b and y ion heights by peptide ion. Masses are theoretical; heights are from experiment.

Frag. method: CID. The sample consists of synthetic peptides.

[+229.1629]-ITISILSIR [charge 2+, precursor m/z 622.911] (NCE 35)
175.119 2 y1+
244.663 1 y4++
288.203 3 y2+
343.254 34 b1+
344.721 6 y6++
375.235 4 y3+
401.263 1 y7++
444.302 19 b2+
488.319 6 y4+
557.386 16 b3+
601.403 42 y5+
644.418 27 b4+
688.435 28 y6+
757.502 38 b5+
801.519 22 y7+
870.586 37 b6+
902.567 100 y8+
957.618 25 b7+
1070.702 4 b8+

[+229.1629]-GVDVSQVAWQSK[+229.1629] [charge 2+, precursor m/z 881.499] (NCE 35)
287.192 7 b1+
376.276 16 y1+
386.260 11 b2+
463.308 31 y2+
501.287 100 b3+
591.366 25 y3+
600.355 20 b4+
687.387 13 b5+
688.872 9 y10++
777.446 36 y4+
815.446 34 b6+
848.483 44 y5+
914.514 27 b7+
947.551 14 y6+
985.552 30 b8+
1075.610 6 y7+
1162.642 19 y8+
1171.631 8 b9+
1261.710 22 y9+
1299.689 6 b10+
1376.737 3 y10+
1386.721 2 b11+

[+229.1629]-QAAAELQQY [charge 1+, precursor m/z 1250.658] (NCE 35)
358.229 7 b1+
429.266 18 b2+
500.303 31 b3+
571.340 35 b4+
700.383 98 b5+
813.467 80 b6+
893.436 2 y8+
941.525 100 b7+
1069.584 99 b8+

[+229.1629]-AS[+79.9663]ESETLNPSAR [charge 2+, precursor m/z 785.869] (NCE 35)
246.156 1 y2+
301.207 23 b1+
333.188 2 y3+
430.241 84 y4+
444.233 2 y8++
468.206 15 b2+
544.284 55 y5+
552.270 3 y10++
597.248 26 b3+
635.769 2 y11++
657.368 34 y6+
684.280 9 b4+
758.416 84 y7+
813.323 23 b5+
887.458 29 y8+
914.371 3 b6+
974.490 75 y9+
1027.455 9 b7+
1103.533 100 y10+
1141.498 79 b8+
1238.550 1 b9+
1270.531 7 y11+
1325.582 2 b10+
1396.620 4 b11+

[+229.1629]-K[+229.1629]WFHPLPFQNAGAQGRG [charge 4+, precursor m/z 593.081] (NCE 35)
244.632 1 y5++
289.162 3 y3+
294.218 1 b1++
365.683 2 y8++
385.567 1 b5+++
417.220 4 y4+
423.262 11 b6+++
429.712 9 y9++
460.792 2 b3++
483.916 3 y14+++
488.258 4 y5+
503.247 2 y10++
504.636 7 b8+++
529.321 19 b4++
532.939 2 y15+++
545.279 24 y6+
547.322 33 b9+++
551.773 54 y11++
577.847 20 b5++
585.336 19 b10+++
609.015 13 b11+++
616.316 7 y7+
628.022 9 b12+++
634.389 100 b6++
651.701 9 b13+++
656.841 4 y13++
682.916 3 b7++
694.388 6 b14+++
713.395 2 b15+++
730.359 11 y8+
756.450 8 b8++
773.507 2 b2+
820.479 11 b9++
858.418 2 y9+
877.501 4 b10++
913.019 2 b11++
941.530 1 b12++
1102.539 3 y11+

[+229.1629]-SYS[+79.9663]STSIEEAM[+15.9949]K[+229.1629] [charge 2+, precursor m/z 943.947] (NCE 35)
317.202 15 b1+
376.276 44 y1+
480.266 18 b2+
523.311 13 y2+
594.348 46 y3+
620.818 2 y9++
647.264 4 b3+
723.391 46 y4+
734.296 5 b4+
785.849 10 y11++
835.344 24 b5+
852.433 61 y5+
922.376 45 b6+
965.518 25 y6+
1035.460 7 b7+
1052.550 48 y7+
1153.597 30 y8+
1164.502 37 b8+
1240.629 100 y9+
1293.545 29 b9+
1364.582 12 b10+
1407.628 8 y10+
1511.617 12 b11+
1570.691 4 y11+

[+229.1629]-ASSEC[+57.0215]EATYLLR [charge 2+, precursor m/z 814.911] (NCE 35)
288.203 4 y2+
301.207 27 b1+
388.239 20 b2+
401.287 13 y3+
475.271 15 b3+
564.350 14 y4+
604.314 61 b4+
621.295 3 y10++
665.398 15 y5+
736.435 100 y6+
764.345 30 b5+
865.478 37 y7+
893.387 76 b6+
964.424 38 b7+
1025.508 66 y8+
1065.472 44 b8+
1154.551 19 y9+
1228.535 28 b9+
1241.583 30 y10+
1328.615 69 y11+
1341.619 39 b10+
1454.703 35 b11+

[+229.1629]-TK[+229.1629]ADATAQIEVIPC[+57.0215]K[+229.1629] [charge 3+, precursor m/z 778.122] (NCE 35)
317.183 6 y3++
373.725 2 y4++
376.276 9 y1+
437.774 9 b4++
473.292 1 b5++
523.816 5 b6++
536.306 4 y2+
544.323 1 y7++
559.335 3 b7++
608.352 1 y8++
623.364 19 b8++
633.359 80 y3+
643.871 3 y9++
679.906 19 b9++
688.476 3 b2+
694.394 2 y10++
729.913 1 y11++
744.427 50 b10++
746.443 45 y4+
759.513 7 b3+
793.961 47 b11++
845.512 7 y5+
850.503 100 b12++
874.540 2 b4+
899.030 2 b13++
974.554 8 y6+
979.045 3 b14++
1001.574 1 y14++
1087.638 15 y7+
1117.662 1 b7+
1215.697 1 y8+
1245.720 1 b8+
1458.819 1 y11+

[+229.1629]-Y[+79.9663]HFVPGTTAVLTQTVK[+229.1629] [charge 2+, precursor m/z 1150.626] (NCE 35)
376.276 8 y1+
473.200 6 b1+
475.344 3 y2+
576.392 4 y3+
606.786 3 b8++
610.259 7 b2+
704.450 2 y4+
748.381 2 b11++
757.327 22 b3+
805.498 7 y5+
856.396 100 b4+
913.458 1 b14++
914.530 3 y15++
918.582 11 y6+
953.448 2 b5+
962.992 1 b15++
1010.470 3 b6+
1017.651 5 y7+
1088.688 11 y8+
1111.517 9 b7+
1189.735 4 y9+
1290.783 2 y10+
1347.804 2 y11+
1382.671 7 b10+
1444.857 77 y12+
1495.755 5 b11+
1543.926 9 y13+
1690.994 3 y14+
1724.861 2 b13+
1828.053 4 y15+
1924.977 2 b15+

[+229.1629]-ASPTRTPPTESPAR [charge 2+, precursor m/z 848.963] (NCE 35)
301.207 6 b1+
343.209 5 y3+
388.239 12 b2+
430.241 83 y4+
556.296 1 y10++
559.283 4 y5+
586.340 1 b4+
634.346 12 b10++
655.347 10 y12++
660.331 3 y6+
677.862 6 b11++
698.863 8 y13++
726.388 4 b12++
742.441 19 b5+
757.384 5 y7+
761.907 24 b13++
854.437 23 y8+
955.484 19 y9+
1111.585 1 y10+
1138.642 6 b9+
1267.684 100 b10+
1309.686 1 y12+
1354.716 10 b11+
1451.769 3 b12+
1522.806 19 b13+